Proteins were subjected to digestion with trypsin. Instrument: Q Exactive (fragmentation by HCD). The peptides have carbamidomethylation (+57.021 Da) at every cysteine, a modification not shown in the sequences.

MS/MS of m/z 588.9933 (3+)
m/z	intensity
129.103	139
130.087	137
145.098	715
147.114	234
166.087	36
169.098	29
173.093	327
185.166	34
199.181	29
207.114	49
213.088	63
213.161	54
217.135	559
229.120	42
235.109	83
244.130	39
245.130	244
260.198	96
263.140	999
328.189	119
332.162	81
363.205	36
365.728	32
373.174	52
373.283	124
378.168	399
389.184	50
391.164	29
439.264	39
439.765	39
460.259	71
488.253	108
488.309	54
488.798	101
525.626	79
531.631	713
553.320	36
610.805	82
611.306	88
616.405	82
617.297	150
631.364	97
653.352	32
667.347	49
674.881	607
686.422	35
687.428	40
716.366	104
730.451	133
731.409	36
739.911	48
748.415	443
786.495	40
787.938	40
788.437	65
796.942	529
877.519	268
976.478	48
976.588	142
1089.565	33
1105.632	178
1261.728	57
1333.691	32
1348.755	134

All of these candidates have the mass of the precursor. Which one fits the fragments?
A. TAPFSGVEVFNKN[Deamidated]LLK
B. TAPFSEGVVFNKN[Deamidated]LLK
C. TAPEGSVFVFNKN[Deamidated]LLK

Which one? A, TAPFSGVEVFNKN[Deamidated]LLK. b and y ion matches: 20 for A, 18 for B and 14 for C.

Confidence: 99%
Peaks accounted for:
y1: 147.114
y2: 260.198
y3: 373.283
y4: 488.309
y5: 616.405
y6: 730.451
y6 2+: 365.728
y7: 877.519
y7 2+: 439.264
y8: 976.588
y8 2+: 488.798
y9: 1105.632
y9 2+: 553.320
y11: 1261.728
y11 2+: 631.364
y12: 1348.755
y12 2+: 674.881
y13 2+: 748.415
y14 2+: 796.942
y14 3+: 531.631
b2: 173.093
y1-H2O: 129.103
y1-NH3: 130.087
y14-H2O 2+: 787.938
y14-NH3 2+: 788.437
a2: 145.098
int AP: 169.098
int FS-CO: 207.114
int PF-CO: 217.135
int VE: 229.120
int FS: 235.109
int KN[Deamidated]: 244.130
int PF: 245.130
int VEV: 328.189
int PFS: 332.162
int SGVE: 373.174
int PFSG: 389.184
int PFSGV: 488.253
int PFSGVE: 617.297
y7 2+ 13C: 439.765